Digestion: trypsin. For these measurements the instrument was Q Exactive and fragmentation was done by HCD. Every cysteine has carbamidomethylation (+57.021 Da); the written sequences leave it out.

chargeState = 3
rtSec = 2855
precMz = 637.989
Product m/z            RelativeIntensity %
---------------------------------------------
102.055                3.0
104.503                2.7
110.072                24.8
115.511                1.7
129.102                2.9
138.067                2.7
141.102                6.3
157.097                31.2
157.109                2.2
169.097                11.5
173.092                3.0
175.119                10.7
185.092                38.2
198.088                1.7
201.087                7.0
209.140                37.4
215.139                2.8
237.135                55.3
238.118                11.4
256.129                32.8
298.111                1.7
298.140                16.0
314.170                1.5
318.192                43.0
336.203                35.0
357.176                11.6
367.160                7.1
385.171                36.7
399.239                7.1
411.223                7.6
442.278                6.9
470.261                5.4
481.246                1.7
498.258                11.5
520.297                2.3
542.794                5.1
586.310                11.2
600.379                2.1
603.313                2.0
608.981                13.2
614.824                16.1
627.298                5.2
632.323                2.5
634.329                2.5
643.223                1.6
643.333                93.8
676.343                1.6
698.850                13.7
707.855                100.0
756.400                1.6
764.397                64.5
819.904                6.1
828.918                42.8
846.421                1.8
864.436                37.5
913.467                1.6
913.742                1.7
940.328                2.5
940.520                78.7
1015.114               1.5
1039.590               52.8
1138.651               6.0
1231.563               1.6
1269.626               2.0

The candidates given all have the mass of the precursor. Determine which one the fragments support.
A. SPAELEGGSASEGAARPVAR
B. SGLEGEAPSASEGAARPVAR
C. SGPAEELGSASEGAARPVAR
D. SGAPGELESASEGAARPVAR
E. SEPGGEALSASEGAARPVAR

Candidate A.

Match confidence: 99%
Ion assignments:
y1+	175.119
y4+	442.278
y8++	399.239
y11++	542.794
y12++	586.310
y13++	614.824
y14++	643.333
y15++	707.855
y16++	764.397
y17++	828.918
y18++	864.436
y19+++	608.981
b2+	185.092
b3+	256.129
b4+	385.171
b5+	498.258
b6+	627.298
y1-H2O+	157.109
y14-H2O++	634.329
y15-H2O++	698.850
b3-H2O+	238.118
b4-H2O+	367.160
a2+	157.097
a4+	357.176
a5+	470.261
int(PA-CO)	141.102
int(PA)	169.097
int(AE-CO)	173.092
int(AE)	201.087
int(PAE)	298.140
int(AEL)	314.170
int(PAEL)	411.223
imm. E	102.055
Probable co-eluting peptide: HVVPNEVVVQR [z=2] - b2+ 237.135, b3+ 336.203, y5+ 600.379, b6+ 676.343, y8+ 940.520, y9+ 1039.590, y10+ 1138.651